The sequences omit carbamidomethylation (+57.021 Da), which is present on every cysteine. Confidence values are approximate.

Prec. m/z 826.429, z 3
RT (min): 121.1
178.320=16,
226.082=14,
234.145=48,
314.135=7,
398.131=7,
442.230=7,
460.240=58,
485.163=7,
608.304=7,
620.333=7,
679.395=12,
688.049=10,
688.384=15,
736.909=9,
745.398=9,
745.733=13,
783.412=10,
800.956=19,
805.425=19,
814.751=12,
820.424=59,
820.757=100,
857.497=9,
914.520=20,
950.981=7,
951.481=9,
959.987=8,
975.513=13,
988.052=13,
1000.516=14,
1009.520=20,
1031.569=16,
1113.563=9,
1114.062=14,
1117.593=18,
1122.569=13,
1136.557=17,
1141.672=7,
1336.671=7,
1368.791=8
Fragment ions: y2 +SK = 234.145, y4 +PE = 460.240, y9 = 975.513, y12++ +LLR = 679.395, y13++ +D = 736.909, y14++ +K = 800.956, y15++ +I = 857.497, y16++ +N = 914.520, y17++ +F = 988.052, y18++ +S = 1031.569, y20++ +GD = 1117.593, y20+++ = 745.398, y21+++ +N = 783.412, b17++ = 959.987, b18++ +V = 1009.520, b20++ +PE = 1122.569, y4-H2O = 442.230, b2-H2O = 226.082, b4-H2O = 398.131, b5-H2O = 485.163, b17-H2O++ = 950.981, b17-NH3++ = 951.481, b18-H2O++ = 1000.516, b20-H2O++ = 1113.563, b20-NH3++ = 1114.062, prec-H2O+++ = 820.424, prec-NH3+++ = 820.757, internal-PES = 314.135, y20+++ isotope = 745.733
Top hit: ENGDSFNIKDLLRPATFVPESK, 0.99
Mods: none
Chemical formula: C110H173N29O36
Calculated mass: 2476.2598 Da
Precursor neutral mass: 2476.265 Da

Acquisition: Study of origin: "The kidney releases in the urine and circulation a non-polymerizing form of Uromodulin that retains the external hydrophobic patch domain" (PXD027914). The study asks whether a non-polymerizing form of uromodulin that keeps the external hydrophobic patch (THP+EHP) exists in urine and serum. Uromodulin was immunoprecipitated from human urine (after removing polymerizing THP) or from serum and digested with trypsin or chymotrypsin to map its C terminus by LC-MS/MS with different fragmentation modes. Conditions of this sample: organism: Homo sapiens; method: Orbitrap Fusion Lumos, trypsin digest, EThcD. The enzyme used for digestion was trypsin. Fragmentation by HCD.